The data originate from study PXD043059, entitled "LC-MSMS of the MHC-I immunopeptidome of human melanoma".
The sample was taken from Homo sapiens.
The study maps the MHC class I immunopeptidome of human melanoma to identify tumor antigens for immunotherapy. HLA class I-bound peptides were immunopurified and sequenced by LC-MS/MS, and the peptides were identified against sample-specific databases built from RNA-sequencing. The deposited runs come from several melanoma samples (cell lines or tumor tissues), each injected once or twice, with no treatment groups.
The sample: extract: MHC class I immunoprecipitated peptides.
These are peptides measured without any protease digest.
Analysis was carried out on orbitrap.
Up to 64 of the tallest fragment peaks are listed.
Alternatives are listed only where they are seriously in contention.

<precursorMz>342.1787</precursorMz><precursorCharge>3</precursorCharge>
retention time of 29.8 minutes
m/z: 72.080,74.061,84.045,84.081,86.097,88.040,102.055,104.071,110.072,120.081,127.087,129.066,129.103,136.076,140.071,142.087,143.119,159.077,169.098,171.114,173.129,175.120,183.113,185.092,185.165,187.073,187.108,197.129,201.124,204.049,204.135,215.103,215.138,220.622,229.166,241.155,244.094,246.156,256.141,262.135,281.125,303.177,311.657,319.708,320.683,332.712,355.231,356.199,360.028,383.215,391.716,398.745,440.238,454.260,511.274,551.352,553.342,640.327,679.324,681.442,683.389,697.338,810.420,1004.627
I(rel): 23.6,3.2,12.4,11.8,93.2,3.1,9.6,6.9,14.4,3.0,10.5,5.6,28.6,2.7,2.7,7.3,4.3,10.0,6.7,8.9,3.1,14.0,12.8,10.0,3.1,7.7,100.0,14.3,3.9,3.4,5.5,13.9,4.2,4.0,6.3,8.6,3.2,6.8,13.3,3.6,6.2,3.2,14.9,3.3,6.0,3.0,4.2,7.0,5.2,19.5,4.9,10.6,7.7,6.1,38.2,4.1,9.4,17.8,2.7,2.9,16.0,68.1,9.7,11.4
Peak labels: a2 187.108; immonium L/I 86.097; y7 697.338; y5 511.274; immonium V 72.080; y3 383.215; y6-H2O++ 311.657; immonium H 110.072; y1 175.120; b2 215.103; y5++ 256.141; immonium E-H2O 84.045; internal GE-CO 159.077; y8 810.420; immonium E 102.055; internal LG 171.114; internal GE 187.073; y2 246.156; internal GA 129.066; internal LG-CO 143.119; internal GEG 244.094; a1 88.040; y7-H2O 679.324
Peptide matches:
  DVLGEGAHAR	high, 99%
Calculated monoisotopic mass: 1023.5098 Da | Error: +4.4 ppm | Bond coverage: 6 of 9 | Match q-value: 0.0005 | Neutral mass: 1023.514 Da | Residues whose order the peaks leave open: D1-V2, G4-E5, G6-A7